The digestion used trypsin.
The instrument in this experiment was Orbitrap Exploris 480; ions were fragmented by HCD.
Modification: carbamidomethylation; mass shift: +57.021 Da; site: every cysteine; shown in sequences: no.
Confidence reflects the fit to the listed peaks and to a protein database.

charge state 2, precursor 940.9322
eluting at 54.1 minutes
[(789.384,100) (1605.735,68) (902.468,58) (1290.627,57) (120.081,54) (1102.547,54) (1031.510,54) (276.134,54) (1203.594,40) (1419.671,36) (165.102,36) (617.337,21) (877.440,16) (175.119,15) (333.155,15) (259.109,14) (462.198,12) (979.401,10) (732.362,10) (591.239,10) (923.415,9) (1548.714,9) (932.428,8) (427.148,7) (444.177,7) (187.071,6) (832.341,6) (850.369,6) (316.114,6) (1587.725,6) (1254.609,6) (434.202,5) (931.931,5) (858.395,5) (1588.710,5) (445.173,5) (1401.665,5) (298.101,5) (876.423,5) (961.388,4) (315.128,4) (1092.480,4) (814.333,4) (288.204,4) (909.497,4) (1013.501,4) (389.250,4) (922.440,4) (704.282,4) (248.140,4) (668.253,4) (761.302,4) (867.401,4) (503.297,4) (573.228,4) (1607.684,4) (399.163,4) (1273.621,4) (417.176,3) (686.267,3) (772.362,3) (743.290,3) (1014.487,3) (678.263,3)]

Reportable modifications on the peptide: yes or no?
No modification to report.

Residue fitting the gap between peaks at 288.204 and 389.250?
The spacing of 101.046 matches threonine (T), whose residue mass is 101.048.

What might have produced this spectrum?
1) FQGEESTAEIGDNNTIR	99%

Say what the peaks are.
120.08 = imm(F), 175.12 = y1, 187.07 = int GE, 248.14 = a2, 259.11 = b2-NH3, 276.13 = b2, 288.20 = y2, 298.10 = int GEE-H2O, 315.13 = int QGE, 316.11 = int GEE, 333.16 = b3, 389.25 = y3, 434.20 = a4, 445.17 = b4-NH3, 462.20 = b4, 503.30 = y4, 573.23 = b5-H2O, 591.24 = b5, 617.34 = y5, 732.36 = y6, 761.30 = b7-H2O, 772.36 = y7-NH3, 789.38 = y7, 832.34 = b8-H2O, 858.40 = y16-H2O^2+, 867.40 = y16^2+, 902.47 = y8, 931.93 = p-H2O^2+, 932.43 = p-NH3^2+, 961.39 = b9-H2O, 979.40 = b9, 1013.50 = y9-H2O, 1014.49 = y9-NH3, 1031.51 = y9, 1092.48 = b10, 1102.55 = y10, 1203.59 = y11, 1290.63 = y12, 1401.67 = y13-H2O, 1419.67 = y13, 1548.71 = y14, 1587.73 = y15-H2O, 1588.71 = y15-NH3, 1605.74 = y15

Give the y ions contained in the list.
y1, y2, y3, y4, y5, y6, y7, y8, y9, y10, y11, y12, y13, y14, y15 and y16.

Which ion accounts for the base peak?
The m/z 789.384 peak is y7, meaning the last 7 residues (GDNNTIR), charge 1+.

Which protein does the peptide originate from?
Acyl-ACP--UDP-N-acetylglucosamine O-acyltransferase (DWX27_08705, A0A412PA98, Bacteroides intestinalis), residues 71 to 87 (shared; other genes: 1).

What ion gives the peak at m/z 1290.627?
The annotation at m/z 1290.627 is y12, which stands for the last 12 residues (STAEIGDNNTIR), charge 1+.